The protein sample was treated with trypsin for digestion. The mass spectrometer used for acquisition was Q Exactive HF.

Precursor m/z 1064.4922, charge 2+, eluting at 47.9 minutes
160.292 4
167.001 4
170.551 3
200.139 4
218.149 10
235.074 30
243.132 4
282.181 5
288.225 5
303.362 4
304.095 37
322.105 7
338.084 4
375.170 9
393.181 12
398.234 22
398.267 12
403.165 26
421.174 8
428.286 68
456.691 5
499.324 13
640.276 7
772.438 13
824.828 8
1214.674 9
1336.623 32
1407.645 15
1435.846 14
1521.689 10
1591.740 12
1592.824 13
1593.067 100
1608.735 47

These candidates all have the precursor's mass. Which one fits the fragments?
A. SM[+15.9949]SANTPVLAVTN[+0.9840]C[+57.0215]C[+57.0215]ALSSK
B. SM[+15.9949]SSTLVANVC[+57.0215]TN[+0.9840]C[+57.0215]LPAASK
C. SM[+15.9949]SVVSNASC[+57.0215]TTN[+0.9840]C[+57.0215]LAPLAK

(C)
The b and y ion matches total 2 for A, 2 for B and 10 for C.

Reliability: 95%
Ion assignments:
- 200.139: y2-18
- 218.149: y2
- 235.074: b2
- 282.181: internal LAP
- 304.095: b3-18
- 322.105: b3
- 393.181: a4
- 403.165: b4-18
- 421.174: b4
- 428.286: y4
- 499.324: y5
- 772.438: y7
- 1336.623: y12
- 1521.689: y14
- 1608.735: y15